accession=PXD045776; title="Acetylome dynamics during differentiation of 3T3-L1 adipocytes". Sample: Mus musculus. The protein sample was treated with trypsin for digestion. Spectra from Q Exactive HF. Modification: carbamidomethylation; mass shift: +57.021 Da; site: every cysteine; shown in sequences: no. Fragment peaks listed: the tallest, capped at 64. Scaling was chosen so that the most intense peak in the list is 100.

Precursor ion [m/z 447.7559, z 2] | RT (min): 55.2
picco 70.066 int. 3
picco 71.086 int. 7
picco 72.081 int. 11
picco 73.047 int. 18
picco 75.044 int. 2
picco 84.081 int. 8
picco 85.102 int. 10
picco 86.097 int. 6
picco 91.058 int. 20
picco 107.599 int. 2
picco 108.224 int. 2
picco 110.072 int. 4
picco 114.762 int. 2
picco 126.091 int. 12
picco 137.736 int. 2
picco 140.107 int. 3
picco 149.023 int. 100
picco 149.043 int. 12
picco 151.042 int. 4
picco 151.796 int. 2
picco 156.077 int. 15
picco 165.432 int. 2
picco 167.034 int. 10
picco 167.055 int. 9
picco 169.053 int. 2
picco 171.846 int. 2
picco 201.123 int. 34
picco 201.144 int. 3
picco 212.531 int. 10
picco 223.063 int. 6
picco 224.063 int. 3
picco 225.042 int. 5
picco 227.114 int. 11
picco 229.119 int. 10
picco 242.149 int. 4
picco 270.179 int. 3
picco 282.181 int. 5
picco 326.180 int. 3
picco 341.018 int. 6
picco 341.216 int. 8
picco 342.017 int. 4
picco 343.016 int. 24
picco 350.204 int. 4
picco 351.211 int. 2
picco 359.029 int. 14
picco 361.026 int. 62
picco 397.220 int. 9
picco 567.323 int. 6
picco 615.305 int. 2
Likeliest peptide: DLVK[+42.0106]AVAH
Confidence: 0.90
Modifications: acetylation on K4
Error: +0.2 ppm
Matched intensity: 26%
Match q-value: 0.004
Protein match: Fatty acid synthase (Fasn, P19096)
Position in protein: 2120-2127
Organism: Mus musculus
Ion assignments: imm(V) (72.081), imm(L/I) (86.097), imm(H) (110.072), imm(K(ac)-NH3) (126.091), y1 (156.077), a2 (201.123), y2 (227.114), b2 (229.119), internal AVA (242.149), y3 (326.180), internal VK[+42.0106]A (341.216), y4 (397.220), y5 (567.323)